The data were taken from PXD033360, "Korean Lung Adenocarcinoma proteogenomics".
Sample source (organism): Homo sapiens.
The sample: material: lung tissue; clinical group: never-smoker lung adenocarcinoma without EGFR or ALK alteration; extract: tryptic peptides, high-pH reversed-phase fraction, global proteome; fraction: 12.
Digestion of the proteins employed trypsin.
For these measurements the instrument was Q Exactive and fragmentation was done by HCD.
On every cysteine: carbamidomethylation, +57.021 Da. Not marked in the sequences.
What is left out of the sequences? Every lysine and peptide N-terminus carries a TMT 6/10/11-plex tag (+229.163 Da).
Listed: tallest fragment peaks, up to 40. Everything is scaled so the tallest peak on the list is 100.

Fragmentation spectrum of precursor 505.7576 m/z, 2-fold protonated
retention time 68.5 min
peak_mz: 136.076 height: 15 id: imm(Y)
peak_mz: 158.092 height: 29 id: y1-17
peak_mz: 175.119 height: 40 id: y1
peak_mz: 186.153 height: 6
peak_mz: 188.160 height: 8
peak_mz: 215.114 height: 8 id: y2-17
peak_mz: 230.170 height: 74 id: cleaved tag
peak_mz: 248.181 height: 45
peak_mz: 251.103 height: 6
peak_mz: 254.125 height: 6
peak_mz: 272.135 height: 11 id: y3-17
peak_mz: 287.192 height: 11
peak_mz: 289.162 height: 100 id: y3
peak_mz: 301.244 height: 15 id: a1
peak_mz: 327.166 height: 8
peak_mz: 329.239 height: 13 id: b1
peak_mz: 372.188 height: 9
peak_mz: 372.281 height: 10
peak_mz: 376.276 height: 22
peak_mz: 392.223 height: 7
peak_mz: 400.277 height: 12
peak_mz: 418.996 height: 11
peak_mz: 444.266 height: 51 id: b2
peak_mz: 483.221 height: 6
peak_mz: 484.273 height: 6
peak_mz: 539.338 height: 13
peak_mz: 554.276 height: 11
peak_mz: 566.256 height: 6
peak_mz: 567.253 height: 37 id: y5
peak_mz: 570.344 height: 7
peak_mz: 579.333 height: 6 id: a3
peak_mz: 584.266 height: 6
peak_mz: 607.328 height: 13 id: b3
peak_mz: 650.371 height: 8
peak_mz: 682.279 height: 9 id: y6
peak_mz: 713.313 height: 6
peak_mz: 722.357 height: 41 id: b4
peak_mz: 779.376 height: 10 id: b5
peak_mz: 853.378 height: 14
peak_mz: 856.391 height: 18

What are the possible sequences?
VDYDGGR
Confidence in the match: high, 99%

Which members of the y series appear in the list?
y1, y3, y5 and y6.

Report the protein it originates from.
Protein disulfide-isomerase A6 (PDIA6, Q15084), residues 250 to 256.

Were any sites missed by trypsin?
No, none.